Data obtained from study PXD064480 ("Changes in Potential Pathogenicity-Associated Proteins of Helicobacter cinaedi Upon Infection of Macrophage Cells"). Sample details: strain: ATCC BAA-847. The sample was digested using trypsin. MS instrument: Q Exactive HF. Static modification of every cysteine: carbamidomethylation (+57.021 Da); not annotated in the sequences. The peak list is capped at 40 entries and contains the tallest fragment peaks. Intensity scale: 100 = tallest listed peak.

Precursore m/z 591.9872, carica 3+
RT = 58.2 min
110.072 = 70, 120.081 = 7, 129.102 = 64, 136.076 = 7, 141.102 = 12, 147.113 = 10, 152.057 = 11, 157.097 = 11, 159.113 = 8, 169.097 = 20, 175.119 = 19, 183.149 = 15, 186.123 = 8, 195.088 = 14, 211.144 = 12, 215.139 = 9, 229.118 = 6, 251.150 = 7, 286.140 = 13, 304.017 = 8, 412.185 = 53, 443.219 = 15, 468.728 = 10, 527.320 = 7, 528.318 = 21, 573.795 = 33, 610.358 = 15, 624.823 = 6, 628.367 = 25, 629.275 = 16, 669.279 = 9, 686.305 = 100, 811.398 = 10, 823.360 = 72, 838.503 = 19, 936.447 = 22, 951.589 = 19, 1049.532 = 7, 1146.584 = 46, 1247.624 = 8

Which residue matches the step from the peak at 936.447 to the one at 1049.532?
The observed gap, 113.085, agrees with the residue mass of leucine or isoleucine (L/I), 113.084.

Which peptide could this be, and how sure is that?
1. KGVELTPLLHGGEHMR [confident, 99%]

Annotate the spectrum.
y1+: 175.119
y3+: 443.219
y6+: 686.305
y7+: 823.360
y7++: 412.185
y8+: 936.447
y8++: 468.728
y9+: 1049.532
y10+: 1146.584
y10++: 573.795
y11+: 1247.624
b2+: 186.123
b5+: 527.320
b6+: 628.367
b8+: 838.503
b9+: 951.589
y6-NH3+: 669.279
b2-NH3+: 169.097
b6-H2O+: 610.358
int GV-CO: 129.102
int GV: 157.097
int PL-CO: 183.149
int HG: 195.088
int PL: 211.144
int LT: 215.139
int VE: 229.118
int LH: 251.150
int GVE: 286.140
Imm-H: 110.072

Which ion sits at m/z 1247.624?
The ion observed at m/z 1247.624 is y11+. It represents the last 11 residues (TPLLHGGEHMR), charge 1+.

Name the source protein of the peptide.
cysteine desulfurase (nifS, A0AAI8QG93), residues 219 to 234.

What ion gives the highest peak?
m/z 686.305 is y6+: the last 6 residues (GGEHMR), charge 1+.

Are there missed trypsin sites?
1, namely after K1.